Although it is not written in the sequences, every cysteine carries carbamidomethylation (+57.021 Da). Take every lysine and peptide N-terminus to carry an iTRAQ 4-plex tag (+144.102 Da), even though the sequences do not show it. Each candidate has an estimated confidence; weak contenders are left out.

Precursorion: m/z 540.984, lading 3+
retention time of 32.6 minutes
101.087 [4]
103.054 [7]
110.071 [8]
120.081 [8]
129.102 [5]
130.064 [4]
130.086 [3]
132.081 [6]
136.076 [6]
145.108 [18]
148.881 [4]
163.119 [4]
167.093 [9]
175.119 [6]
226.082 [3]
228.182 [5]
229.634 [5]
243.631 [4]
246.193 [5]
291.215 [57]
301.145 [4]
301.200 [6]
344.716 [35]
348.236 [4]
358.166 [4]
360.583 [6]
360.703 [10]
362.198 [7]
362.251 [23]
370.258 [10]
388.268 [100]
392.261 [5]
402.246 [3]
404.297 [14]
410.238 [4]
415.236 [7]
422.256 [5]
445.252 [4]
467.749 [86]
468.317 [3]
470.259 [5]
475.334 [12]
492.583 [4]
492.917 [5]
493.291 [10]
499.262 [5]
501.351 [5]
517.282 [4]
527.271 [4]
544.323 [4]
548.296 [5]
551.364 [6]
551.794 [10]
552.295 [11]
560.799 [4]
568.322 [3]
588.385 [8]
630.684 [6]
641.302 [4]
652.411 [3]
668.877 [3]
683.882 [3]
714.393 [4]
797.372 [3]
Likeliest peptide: VKGDMDVSLPK
Confidence in the match: more likely than not, 75%
Other possibilities: MKGDVDVSLPK - less likely, 20%
Identified fragments (first sequence):
101.087 [4] <none>
103.054 [7] <none>
110.071 [8] <none>
120.081 [8] <none>
129.102 [5] <none>
130.064 [4] <none>
130.086 [3] <none>
132.081 [6] <none>
136.076 [6] <none>
145.108 [18] <cleaved tag>
148.881 [4] <none>
163.119 [4] <none>
167.093 [9] <none>
175.119 [6] <none>
226.082 [3] <none>
228.182 [5] <none>
229.634 [5] <none>
243.631 [4] <none>
246.193 [5] <none>
291.215 [57] <y1>
301.145 [4] <none>
301.200 [6] <none>
344.716 [35] <b4++>
348.236 [4] <none>
358.166 [4] <none>
360.583 [6] <none>
360.703 [10] <none>
362.198 [7] <none>
362.251 [23] <none>
370.258 [10] <y2-H2O>
388.268 [100] <y2>
392.261 [5] <none>
402.246 [3] <none>
404.297 [14] <none>
410.238 [4] <b5++>
415.236 [7] <none>
422.256 [5] <none>
445.252 [4] <internal KGD>
467.749 [86] <b6++>
468.317 [3] <none>
470.259 [5] <none>
475.334 [12] <none>
492.583 [4] <none>
492.917 [5] <none>
493.291 [10] <none>
499.262 [5] <none>
501.351 [5] <y3>
517.282 [4] <b7++>
527.271 [4] <none>
544.323 [4] <none>
548.296 [5] <none>
551.364 [6] <none>
551.794 [10] <b8-H2O++>
552.295 [11] <b8-H2O++ 13C>
560.799 [4] <b8++>
568.322 [3] <none>
588.385 [8] <y4>
630.684 [6] <none>
641.302 [4] <none>
652.411 [3] <none>
668.877 [3] <none>
683.882 [3] <none>
714.393 [4] <none>
797.372 [3] <none>

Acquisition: Sample species: Homo sapiens. Conditions of this sample: material: brain vessel tissue; groups in itraq mix: control and three intracranial aneurysm subgroups (pooled). Protease for the digest: trypsin. Instrument and fragmentation method: LTQ Orbitrap, HCD.